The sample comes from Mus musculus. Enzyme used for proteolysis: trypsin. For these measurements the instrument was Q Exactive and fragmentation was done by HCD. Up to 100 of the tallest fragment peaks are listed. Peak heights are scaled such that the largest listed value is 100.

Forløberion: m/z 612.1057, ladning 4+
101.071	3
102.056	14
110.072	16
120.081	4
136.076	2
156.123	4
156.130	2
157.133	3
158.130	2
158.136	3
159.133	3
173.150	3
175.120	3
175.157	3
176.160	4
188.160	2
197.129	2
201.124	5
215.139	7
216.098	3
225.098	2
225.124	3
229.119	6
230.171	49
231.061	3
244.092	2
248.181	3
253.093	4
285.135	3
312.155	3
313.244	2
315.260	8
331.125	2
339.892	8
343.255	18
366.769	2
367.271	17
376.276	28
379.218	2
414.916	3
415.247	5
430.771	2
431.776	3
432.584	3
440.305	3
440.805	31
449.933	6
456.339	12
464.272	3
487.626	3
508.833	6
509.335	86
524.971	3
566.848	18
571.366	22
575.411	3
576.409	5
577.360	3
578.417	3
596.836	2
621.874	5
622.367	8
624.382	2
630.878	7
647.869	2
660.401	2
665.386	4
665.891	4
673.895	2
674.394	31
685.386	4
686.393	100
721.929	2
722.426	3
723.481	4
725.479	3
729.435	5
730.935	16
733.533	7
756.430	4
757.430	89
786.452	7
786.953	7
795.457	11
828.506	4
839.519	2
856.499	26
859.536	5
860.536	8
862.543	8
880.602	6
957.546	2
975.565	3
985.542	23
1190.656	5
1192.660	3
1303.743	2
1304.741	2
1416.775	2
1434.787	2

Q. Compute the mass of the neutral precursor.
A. 2444.394 Da, obtained as 4 × (m/z − 1.00728).

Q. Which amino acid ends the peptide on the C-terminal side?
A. Lysine [K].

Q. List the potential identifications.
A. [TMT6plex]-ILDDAVELSQDHFK[TMT6plex]K[TMT6plex]
Confidence in the match: firm, 99%
Other possibilities: none

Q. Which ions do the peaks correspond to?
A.
| m/z | ion |
|---|---|
| 101.071 | imm. Q |
| 102.056 | imm. E |
| 110.072 | imm. H |
| 120.081 | imm. F |
| 201.124 | int(LS) |
| 216.098 | int(SQ) |
| 225.098 | int(DH-CO) |
| 229.119 | int(LD) |
| 230.171 | whole tag |
| 231.061 | int(DD) |
| 244.092 | int(QD) |
| 253.093 | int(DH) |
| 285.135 | int(HF) |
| 315.260 | a1 |
| 331.125 | int(SQD) |
| 339.892 | y4+++ |
| 343.255 | b1 |
| 367.271 | y2++ |
| 376.276 | y1 |
| 440.805 | y3++ |
| 449.933 | y7+++ |
| 456.339 | b2 |
| 487.626 | y8+++ |
| 509.335 | y4++ |
| 566.848 | y5++ |
| 571.366 | b3 |
| 621.874 | y6-H2O++ |
| 622.367 | y6-NH3++ |
| 630.878 | y6++ |
| 665.386 | y7-H2O++ |
| 665.891 | y7-H2O++ isotope |
| 674.394 | y7++ |
| 686.393 | b4 |
| 721.929 | y8-H2O++ |
| 722.426 | y8-NH3++ |
| 729.435 | a5 |
| 730.935 | y8++ |
| 733.533 | y2 |
| 757.430 | b5 |
| 786.452 | y9-H2O++ |
| 786.953 | y9-H2O++ isotope |
| 795.457 | y9++ |
| 828.506 | a6 |
| 856.499 | b6 |
| 880.602 | y3 |
| 957.546 | a7 |
| 985.542 | b7 |

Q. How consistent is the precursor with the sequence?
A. Error in ppm: +2.2 (calculated m/z 612.1044).

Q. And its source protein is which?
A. Son of sevenless homolog 2 (Sos2, Q02384), residues 899 to 913; the same sequence is also encoded elsewhere (other genes: 1).